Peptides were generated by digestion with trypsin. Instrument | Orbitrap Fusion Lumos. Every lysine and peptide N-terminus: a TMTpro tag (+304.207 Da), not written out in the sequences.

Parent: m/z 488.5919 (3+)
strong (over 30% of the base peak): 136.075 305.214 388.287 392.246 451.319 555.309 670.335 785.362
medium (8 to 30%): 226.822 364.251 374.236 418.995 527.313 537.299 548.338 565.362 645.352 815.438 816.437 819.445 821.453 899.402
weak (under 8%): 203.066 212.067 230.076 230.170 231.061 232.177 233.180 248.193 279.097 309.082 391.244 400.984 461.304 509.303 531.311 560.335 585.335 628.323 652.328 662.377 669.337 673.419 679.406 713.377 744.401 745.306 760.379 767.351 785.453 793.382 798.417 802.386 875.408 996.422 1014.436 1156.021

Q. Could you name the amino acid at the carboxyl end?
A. Residue: lysine (K).

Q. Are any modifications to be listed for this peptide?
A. Nope.

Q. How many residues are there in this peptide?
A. Its length is 7 residues.

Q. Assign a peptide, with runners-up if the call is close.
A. SYDDNNK
Match probability: 0.99

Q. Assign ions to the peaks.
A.
- b1, 392.246
- tag ion, 305.214
- y1, 451.319
- b3, 670.335
- b4, 785.362
- b2, 555.309
- imm. Y, 136.075
- y2, 565.362
- a2, 527.313
- b2-H2O, 537.299
- a1, 364.251
- b5, 899.402
- y2-NH3, 548.338
- internal DN, 230.076
- y3-NH3, 662.377
- b4-H2O, 767.351
- internal YD, 279.097
- b6-NH3, 996.422
- internal DD, 231.061
- y3, 679.406
- internal DD-CO, 203.066
- b3-H2O, 652.328

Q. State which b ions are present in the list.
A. b1, b2, b3, b4 and b5.

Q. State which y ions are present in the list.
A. y1, y2 and y3.